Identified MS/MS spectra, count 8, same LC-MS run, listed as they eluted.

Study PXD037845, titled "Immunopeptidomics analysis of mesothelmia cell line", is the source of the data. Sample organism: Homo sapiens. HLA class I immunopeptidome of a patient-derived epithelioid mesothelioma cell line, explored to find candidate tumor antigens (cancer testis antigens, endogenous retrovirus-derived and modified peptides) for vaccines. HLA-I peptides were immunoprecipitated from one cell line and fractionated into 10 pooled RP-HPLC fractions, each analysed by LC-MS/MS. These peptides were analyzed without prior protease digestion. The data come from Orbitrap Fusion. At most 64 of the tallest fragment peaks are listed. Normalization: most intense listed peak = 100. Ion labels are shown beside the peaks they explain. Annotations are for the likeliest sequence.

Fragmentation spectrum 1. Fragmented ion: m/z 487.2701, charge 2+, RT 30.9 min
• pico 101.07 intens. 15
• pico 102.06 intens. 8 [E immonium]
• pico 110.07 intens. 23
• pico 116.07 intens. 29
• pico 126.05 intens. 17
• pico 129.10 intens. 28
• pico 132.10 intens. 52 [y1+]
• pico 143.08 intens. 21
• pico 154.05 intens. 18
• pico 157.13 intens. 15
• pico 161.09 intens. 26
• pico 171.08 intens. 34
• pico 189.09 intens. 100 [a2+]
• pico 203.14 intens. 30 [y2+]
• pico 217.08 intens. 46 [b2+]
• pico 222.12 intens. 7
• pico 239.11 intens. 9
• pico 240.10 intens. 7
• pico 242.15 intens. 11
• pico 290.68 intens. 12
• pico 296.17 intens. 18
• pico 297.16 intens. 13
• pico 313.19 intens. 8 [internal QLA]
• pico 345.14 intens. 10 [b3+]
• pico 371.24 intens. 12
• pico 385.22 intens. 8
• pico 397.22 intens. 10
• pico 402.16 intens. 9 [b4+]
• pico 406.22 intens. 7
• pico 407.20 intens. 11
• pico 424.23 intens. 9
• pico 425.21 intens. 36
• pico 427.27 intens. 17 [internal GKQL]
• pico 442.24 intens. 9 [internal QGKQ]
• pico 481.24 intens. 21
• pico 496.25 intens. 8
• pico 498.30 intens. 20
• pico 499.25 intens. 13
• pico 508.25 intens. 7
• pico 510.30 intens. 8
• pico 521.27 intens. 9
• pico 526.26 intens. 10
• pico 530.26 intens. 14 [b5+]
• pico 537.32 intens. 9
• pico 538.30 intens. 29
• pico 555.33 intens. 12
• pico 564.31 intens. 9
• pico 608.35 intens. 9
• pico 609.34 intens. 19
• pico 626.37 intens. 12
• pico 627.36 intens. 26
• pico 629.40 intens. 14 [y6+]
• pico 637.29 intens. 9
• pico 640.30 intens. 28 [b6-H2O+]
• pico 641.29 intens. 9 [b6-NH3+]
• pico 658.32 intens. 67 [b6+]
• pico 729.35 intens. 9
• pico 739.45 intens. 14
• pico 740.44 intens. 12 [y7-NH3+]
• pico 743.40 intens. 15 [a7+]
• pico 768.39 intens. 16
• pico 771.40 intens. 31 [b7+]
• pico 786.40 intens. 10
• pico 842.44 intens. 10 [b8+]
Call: SEQGKQLAI
Est. probability: 0.99
Chemical formula: C41H72N12O15 | Precursor error: +1.7 ppm | Share of listed intensity explained: 42% | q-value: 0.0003

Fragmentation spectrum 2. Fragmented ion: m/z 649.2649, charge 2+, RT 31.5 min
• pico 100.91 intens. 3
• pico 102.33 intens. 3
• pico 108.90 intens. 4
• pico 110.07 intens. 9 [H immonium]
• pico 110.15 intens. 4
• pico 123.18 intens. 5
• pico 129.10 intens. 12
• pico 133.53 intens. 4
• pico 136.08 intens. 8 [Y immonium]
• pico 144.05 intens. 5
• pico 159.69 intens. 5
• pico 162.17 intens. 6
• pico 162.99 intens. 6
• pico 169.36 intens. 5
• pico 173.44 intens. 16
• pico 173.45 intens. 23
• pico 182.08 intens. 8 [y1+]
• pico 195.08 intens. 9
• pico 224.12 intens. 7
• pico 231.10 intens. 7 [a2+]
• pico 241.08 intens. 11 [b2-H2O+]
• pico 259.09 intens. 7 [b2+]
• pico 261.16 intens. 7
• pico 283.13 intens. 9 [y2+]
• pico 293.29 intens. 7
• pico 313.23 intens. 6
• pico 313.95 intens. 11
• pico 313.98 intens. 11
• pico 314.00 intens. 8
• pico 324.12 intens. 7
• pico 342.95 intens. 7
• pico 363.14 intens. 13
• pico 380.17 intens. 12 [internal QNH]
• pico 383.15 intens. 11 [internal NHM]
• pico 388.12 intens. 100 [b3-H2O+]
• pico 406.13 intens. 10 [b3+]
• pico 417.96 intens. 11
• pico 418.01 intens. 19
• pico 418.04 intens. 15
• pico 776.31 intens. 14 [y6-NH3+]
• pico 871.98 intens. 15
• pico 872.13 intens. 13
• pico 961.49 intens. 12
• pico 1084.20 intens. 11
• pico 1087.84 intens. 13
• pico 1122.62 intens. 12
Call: EEM[Oxidation]VQNHMTY
Est. probability: 0.90
Chemical formula: C53H80N14O20S2 | Precursor error: +2.9 ppm | Share of listed intensity explained: 39% | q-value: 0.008

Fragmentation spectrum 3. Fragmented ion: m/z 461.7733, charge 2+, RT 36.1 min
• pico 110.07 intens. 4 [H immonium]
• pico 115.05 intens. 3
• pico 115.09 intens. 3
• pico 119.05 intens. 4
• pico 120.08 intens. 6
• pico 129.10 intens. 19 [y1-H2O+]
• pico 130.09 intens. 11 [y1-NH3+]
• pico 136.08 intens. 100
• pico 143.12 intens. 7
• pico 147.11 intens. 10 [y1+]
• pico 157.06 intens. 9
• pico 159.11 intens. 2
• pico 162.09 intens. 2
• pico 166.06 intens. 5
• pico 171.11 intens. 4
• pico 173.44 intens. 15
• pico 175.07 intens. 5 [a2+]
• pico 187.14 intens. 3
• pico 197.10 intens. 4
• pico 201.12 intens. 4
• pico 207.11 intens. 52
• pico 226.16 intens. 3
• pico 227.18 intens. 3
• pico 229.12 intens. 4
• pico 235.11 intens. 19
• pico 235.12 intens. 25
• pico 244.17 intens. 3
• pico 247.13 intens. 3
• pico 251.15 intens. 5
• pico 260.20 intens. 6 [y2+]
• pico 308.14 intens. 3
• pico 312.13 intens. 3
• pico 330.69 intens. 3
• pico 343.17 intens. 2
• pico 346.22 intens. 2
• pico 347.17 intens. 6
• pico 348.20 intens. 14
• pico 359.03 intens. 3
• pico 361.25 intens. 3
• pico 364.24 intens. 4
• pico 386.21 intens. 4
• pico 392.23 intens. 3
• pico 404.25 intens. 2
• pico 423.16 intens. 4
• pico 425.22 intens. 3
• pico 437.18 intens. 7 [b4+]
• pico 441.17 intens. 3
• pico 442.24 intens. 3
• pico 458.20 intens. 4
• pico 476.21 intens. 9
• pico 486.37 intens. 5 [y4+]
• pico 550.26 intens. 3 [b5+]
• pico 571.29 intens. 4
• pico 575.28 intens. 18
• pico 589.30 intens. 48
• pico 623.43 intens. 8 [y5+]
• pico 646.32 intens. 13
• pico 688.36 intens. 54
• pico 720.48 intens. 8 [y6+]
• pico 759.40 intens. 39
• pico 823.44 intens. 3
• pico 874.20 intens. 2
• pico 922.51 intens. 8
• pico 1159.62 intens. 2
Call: SDPHIIIK
Est. probability: 0.90
Chemical formula: C42H71N11O12 | Precursor error: +4.0 ppm | Share of listed intensity explained: 13% | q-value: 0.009

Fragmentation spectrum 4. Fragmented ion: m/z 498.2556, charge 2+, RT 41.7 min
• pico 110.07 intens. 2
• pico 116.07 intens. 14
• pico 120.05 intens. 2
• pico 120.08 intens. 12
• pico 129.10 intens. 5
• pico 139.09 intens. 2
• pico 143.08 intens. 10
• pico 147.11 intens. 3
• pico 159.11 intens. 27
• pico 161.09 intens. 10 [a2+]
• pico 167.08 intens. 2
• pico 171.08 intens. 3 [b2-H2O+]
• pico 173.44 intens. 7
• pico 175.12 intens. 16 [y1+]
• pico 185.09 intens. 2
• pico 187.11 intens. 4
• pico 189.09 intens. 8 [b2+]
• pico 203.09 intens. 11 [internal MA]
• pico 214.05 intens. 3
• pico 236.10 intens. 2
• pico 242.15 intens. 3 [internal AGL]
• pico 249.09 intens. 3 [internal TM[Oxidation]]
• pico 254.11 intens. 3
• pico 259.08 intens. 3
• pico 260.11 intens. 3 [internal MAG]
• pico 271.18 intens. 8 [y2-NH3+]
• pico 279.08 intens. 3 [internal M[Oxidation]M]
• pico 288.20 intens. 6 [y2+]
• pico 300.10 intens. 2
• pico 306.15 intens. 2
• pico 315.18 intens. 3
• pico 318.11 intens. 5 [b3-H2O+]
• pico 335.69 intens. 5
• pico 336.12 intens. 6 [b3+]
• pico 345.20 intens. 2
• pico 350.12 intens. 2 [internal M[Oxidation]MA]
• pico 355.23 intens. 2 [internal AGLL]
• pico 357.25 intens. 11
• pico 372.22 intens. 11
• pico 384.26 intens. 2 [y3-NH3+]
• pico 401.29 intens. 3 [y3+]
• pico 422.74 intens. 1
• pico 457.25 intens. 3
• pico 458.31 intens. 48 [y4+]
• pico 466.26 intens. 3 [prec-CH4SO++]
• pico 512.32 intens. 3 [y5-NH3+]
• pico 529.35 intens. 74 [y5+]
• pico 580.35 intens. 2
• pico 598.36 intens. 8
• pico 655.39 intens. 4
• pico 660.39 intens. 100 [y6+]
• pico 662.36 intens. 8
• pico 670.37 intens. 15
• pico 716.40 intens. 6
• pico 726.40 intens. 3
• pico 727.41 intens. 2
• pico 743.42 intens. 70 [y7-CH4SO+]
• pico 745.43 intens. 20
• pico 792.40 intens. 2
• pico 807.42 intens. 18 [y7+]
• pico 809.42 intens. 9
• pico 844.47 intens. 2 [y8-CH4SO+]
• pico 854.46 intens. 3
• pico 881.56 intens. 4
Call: STM[Oxidation]MAGLLR
Est. probability: 0.99
Chemical formula: C40H74N12O13S2 | Precursor error: +2.7 ppm | Share of listed intensity explained: 65% | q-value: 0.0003

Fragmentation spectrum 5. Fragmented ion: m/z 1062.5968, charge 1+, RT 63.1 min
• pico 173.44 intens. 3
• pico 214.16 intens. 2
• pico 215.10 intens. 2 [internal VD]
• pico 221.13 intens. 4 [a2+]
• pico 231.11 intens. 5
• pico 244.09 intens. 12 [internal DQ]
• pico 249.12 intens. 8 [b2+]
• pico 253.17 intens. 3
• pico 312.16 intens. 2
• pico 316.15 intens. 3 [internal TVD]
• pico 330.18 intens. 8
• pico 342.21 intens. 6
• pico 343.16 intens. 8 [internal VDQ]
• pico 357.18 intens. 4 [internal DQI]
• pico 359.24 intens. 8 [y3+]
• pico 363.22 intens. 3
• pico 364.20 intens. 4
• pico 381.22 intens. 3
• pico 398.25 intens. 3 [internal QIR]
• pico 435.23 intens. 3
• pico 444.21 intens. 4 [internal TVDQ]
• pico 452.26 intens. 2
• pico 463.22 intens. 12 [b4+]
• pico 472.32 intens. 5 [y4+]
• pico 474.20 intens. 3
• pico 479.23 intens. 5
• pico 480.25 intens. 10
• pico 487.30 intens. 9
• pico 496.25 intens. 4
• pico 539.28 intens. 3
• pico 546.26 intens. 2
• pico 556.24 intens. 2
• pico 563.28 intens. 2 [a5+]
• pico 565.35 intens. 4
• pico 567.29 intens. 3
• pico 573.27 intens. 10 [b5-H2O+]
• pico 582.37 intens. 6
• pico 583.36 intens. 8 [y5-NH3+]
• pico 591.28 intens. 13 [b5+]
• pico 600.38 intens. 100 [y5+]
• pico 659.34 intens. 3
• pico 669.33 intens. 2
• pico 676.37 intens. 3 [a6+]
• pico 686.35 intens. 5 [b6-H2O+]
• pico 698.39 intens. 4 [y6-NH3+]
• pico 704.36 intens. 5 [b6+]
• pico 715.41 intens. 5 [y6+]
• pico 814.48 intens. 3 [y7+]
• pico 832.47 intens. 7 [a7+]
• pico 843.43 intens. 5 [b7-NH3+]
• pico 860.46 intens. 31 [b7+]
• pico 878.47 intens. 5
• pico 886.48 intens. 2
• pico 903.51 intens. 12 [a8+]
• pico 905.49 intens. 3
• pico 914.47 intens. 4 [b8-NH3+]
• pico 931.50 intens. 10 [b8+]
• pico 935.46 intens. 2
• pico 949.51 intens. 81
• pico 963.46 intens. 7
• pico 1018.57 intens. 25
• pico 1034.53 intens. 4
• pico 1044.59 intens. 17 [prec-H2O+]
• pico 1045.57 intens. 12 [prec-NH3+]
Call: FTVDQIRAI
Est. probability: 0.99
Chemical formula: C48H79N13O14 | Precursor error: +2.4 ppm | Share of listed intensity explained: 59% | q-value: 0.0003

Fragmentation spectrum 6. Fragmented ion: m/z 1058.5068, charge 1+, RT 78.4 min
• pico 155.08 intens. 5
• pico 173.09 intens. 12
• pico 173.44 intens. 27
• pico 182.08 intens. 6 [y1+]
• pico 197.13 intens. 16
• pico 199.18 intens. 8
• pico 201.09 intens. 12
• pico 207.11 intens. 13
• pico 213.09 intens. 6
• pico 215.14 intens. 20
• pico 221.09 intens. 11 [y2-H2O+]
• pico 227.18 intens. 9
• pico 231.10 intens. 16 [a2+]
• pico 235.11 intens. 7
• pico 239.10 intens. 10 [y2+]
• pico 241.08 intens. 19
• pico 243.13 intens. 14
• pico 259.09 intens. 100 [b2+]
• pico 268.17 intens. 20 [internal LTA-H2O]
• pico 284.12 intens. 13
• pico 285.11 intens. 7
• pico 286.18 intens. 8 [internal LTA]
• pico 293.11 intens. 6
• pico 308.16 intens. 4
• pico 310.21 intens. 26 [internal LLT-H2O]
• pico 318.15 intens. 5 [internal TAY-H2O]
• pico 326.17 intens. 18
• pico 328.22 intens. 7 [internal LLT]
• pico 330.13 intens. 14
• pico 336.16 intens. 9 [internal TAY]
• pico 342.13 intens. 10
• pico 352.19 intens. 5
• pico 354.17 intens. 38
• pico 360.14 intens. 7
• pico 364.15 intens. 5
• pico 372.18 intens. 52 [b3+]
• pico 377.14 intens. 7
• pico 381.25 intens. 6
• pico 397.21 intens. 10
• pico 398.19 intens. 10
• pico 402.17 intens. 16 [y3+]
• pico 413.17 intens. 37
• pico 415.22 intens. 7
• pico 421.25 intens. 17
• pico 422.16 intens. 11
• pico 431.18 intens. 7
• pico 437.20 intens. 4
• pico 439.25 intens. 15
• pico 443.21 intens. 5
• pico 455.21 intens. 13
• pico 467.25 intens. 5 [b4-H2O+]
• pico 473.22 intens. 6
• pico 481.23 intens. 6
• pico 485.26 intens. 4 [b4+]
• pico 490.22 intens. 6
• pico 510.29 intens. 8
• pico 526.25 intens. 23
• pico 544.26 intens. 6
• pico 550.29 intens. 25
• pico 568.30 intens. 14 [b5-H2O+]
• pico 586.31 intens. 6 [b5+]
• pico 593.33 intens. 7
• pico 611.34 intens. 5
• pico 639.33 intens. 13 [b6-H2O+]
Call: EELLTAYGY
Est. probability: 0.99
Chemical formula: C49H71N9O17 | Precursor error: +2.6 ppm | Share of listed intensity explained: 38% | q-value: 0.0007

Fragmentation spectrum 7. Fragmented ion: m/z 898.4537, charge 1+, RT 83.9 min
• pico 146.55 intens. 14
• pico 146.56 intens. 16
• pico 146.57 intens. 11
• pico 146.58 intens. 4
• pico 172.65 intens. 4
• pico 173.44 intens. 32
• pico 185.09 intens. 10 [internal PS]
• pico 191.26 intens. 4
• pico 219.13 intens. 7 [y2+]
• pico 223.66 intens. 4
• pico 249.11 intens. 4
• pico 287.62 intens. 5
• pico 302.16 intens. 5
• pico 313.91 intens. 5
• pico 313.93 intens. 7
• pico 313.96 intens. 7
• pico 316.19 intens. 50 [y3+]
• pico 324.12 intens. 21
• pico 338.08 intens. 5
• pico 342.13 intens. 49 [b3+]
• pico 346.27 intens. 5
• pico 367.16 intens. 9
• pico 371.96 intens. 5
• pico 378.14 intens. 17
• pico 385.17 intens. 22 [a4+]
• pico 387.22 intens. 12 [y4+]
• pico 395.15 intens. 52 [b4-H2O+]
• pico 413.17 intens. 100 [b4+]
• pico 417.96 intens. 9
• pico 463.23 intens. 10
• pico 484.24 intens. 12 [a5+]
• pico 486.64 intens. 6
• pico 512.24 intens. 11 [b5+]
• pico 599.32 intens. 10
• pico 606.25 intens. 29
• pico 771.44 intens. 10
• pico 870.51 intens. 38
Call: [Gln->pyro-Glu]-QETAVAPSL
Est. probability: 0.99
Chemical formula: C39H63N9O15 | Precursor error: +2.3 ppm | Share of listed intensity explained: 52% | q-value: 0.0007

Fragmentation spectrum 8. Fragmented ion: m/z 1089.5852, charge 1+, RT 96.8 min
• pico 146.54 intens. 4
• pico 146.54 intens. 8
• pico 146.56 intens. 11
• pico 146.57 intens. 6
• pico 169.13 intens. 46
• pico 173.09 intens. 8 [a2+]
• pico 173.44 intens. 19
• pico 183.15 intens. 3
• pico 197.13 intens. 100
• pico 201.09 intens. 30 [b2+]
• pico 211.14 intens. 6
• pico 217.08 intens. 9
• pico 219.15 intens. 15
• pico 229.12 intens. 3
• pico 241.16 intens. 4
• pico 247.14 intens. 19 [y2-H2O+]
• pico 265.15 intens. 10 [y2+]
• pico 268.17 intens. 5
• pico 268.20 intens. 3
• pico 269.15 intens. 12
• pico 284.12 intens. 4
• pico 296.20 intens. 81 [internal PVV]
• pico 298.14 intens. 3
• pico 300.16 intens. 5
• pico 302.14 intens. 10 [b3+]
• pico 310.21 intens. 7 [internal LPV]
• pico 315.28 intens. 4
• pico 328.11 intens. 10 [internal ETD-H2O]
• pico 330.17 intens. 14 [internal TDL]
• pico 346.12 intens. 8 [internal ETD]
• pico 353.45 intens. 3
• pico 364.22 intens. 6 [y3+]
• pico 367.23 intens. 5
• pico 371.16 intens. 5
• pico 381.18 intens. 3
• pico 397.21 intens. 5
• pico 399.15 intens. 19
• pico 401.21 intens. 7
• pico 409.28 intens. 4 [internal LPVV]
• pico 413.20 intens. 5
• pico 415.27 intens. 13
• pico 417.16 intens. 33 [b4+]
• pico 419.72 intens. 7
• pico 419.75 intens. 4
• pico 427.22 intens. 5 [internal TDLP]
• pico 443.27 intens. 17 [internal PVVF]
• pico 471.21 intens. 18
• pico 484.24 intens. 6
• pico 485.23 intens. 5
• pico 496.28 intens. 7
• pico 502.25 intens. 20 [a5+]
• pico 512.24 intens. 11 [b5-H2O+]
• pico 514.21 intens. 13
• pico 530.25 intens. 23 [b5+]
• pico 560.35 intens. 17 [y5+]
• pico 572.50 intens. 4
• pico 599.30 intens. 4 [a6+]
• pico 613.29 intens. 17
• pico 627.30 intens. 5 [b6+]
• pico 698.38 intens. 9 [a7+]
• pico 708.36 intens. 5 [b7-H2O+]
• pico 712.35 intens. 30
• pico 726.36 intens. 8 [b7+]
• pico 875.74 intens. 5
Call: AETDLPVVFV
Est. probability: 0.99
Chemical formula: C51H80N10O16 | Precursor error: +2.3 ppm | Share of listed intensity explained: 45% | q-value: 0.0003